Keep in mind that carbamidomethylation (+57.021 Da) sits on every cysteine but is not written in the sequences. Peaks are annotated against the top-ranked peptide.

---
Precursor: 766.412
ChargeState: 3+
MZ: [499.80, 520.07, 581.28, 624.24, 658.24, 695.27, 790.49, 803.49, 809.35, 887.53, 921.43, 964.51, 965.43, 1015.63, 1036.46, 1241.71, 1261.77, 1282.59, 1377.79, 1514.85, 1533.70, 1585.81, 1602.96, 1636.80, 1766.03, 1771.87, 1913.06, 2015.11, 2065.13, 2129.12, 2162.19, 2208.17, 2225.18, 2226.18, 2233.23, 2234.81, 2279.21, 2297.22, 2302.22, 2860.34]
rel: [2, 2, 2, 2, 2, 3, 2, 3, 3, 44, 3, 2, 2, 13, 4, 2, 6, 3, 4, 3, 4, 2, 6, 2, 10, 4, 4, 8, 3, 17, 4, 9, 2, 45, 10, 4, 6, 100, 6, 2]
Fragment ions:
| m/z | ion |
|---|---|
| 790.49 | y6 |
| 887.53 | y7 +P |
| 1015.63 | y8 +K |
| 1261.77 | y10 +FV |
| 1602.96 | y13 +LLD |
| 1766.03 | y14 +Y |
| 1913.06 | y15 +M[Oxidation] |
| 2129.12 | y17 +DT |
| 2226.18 | y18 +P |
| 695.27 | b6 |
| 921.43 | b8 +LL |
| 1036.46 | b9 +D |
| 1282.59 | b11 +FV |
| 1636.80 | b14 +KPE |
| 499.80 | y8-NH3++ |
| 2065.13 | y17-CH4SO |
| 2162.19 | y18-CH4SO |
| 2208.17 | y18-H2O |
| 2297.22 | parent |
| 624.24 | internal PDTM[Oxidation]Y |
Best candidate: APDTM[Oxidation]YLLDFVKPEFLLLR
How sure: 99%
Modified residues: oxidation on M5
Formula: C109H169N23O29S
Monoisotopic mass: 2296.2177 Da
Bond coverage: 11 of 18
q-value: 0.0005
Source protein: Anaphase-promoting complex subunit 1 (Anapc1, P53995)
Residues the ladder does not order: D3-T4, F10-V11, F15-R19

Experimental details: Biological source: Mus musculus. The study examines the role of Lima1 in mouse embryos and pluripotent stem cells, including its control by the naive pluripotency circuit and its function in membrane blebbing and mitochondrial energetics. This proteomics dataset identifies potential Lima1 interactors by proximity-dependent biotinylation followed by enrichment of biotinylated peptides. Sample conditions: treatment: proximity-dependent biotinylation of Lima1 interactors; extract: anti-biotin antibody enrichment of biotinylated peptides. Protease for the digest: trypsin. Acquired on timsTOF Pro. The peak lists were processed by MaxQuant, which moves fragments of known charge to their 1+ m/z.